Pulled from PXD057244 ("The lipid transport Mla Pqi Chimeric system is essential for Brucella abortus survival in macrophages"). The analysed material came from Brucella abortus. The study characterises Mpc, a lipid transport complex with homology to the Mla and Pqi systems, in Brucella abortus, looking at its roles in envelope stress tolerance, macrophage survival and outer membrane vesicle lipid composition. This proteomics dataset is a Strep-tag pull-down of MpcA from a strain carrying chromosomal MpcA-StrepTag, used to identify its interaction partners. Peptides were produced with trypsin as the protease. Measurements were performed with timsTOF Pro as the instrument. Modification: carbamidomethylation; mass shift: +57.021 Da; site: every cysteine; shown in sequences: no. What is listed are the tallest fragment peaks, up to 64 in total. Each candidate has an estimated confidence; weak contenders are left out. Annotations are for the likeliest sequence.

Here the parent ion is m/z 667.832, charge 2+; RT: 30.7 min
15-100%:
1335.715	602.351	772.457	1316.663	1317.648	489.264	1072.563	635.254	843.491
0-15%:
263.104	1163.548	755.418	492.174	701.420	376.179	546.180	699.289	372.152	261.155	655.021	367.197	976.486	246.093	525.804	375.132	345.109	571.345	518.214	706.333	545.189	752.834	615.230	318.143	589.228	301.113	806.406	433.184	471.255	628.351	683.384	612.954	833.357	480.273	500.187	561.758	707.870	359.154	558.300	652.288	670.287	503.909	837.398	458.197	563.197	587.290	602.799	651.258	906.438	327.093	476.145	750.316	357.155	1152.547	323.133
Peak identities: y2 +NK (261.155), y3 +D (376.179), y4 +I (489.264), y5 +L (602.351), y6 +V (701.420), y7 +A (772.457), y8 +A (843.491), y10 +N(deam)N (1072.563), b2 +FD (263.104), b4 +N(deam)N (492.174), y3-17 (359.154), y4-18 (471.255), y7-17 (755.418), b5-18 (545.189), b5-17 (546.180), internal N(deam)NA (301.113), internal N(deam)NAA (372.152)
Match: FDN(deam)NAAVLIDNK
Confidence: 55%
Alternatives: FDNN(deam)AAVLIDNK (confidence 40%)
These differ only in where the modification sits.
Organism: Brucella abortus